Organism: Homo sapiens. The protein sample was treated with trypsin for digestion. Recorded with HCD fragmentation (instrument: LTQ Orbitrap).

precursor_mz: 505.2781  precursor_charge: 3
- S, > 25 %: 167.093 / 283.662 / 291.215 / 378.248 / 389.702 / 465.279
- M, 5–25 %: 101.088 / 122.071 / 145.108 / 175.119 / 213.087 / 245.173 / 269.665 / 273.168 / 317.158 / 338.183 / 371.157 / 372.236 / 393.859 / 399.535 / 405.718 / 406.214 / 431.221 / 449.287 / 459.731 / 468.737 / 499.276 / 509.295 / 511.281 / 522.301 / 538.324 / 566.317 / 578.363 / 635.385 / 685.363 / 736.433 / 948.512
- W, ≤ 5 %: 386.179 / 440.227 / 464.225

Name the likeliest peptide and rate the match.
(+144.10)-QVH(+57.02)PDTGISSK(+144.10) (fairly high)

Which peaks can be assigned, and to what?
  145.108 intact tag
  213.087 int(PD)
  245.173 a1+
  273.168 b1+
  283.662 b3++
  291.215 y1+
  371.157 int(PDTG)
  372.236 b2+
  378.248 y2+
  389.702 b5++
  431.221 b6-H2O++
  440.227 b6++
  459.731 b7-H2O++
  465.279 y3+
  468.737 b7++
  499.276 precursor-H2O+++
  538.324 a3+
  566.317 b3+
  578.363 y4+
  635.385 y5+
  736.433 y6+
  948.512 y8+